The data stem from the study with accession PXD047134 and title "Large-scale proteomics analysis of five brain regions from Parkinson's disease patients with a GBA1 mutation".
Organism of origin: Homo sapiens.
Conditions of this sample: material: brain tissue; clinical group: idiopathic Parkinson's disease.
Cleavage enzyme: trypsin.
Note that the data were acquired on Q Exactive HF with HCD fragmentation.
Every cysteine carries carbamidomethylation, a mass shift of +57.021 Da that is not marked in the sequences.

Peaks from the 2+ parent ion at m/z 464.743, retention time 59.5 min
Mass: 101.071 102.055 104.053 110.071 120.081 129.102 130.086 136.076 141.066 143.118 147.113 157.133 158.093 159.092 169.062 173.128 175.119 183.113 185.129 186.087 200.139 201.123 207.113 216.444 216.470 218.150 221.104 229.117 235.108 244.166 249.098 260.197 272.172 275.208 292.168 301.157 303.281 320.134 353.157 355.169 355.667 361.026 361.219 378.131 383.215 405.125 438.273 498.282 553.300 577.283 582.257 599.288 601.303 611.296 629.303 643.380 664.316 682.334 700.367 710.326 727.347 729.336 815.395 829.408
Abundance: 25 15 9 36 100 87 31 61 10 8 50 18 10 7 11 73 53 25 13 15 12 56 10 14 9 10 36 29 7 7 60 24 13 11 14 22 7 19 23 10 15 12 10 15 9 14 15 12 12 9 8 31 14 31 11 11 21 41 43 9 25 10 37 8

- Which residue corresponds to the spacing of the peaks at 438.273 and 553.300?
  The residue matching the gap of 115.027 is aspartate (D), residue mass 115.027.

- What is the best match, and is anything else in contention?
  LDFDYKK
P(correct): 0.99
Could also be: none in contention

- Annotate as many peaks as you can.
  120.081 imm. F
129.102 y1-H2O
130.086 y1-NH3
136.076 imm. Y
147.113 y1
201.123 a2
229.117 b2
275.208 y2
378.131 int(DFD)
438.273 y3
553.300 y4
700.367 y5
815.395 y6